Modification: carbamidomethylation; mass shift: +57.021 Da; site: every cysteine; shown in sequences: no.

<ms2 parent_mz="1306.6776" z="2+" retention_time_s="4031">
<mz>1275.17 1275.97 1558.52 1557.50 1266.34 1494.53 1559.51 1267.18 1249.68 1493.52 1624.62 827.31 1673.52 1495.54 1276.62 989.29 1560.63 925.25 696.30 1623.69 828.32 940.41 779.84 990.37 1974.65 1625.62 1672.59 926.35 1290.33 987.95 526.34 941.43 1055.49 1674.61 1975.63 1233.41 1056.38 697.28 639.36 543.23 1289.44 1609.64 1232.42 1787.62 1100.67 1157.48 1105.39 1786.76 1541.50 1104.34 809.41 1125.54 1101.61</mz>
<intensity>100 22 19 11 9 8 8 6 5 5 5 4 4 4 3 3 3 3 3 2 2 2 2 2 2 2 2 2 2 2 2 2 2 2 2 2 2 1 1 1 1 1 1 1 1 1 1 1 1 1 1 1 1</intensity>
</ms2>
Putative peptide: DLAILLGMLDPVEKDANNM[Oxidation]PVTAR
Assignment confidence: highly likely, 90%
Mods: oxidation on M19 | Precursor error: +2.2 ppm | Residues the ladder does not order: D1-G7, P11-E13, A16-R24
Assigned peaks: [(1557.50, "y14"), (827.31, "b8"), (989.29, "y9"), (696.30, "b7"), (1623.69, "b15"), (828.32, "b8 isotope"), (940.41, "b9"), (779.84, "y14 2+"), (990.37, "y9 isotope"), (697.28, "b7 isotope"), (1232.42, "y11"), (1104.34, "y10")]

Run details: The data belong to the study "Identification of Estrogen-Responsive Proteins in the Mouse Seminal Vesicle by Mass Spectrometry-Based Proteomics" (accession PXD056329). Species sampled: Mus musculus. The sample: strain: CD-1; material: seminal vesicle; health: orchidectomized; treatment: vehicle (corn oil); time: 5 days daily injection, 24 h after last dose. Proteolysis was carried out with trypsin. MS instrument: LTQ Orbitrap Velos. Fragment m/z values are accurate only to about 0.5.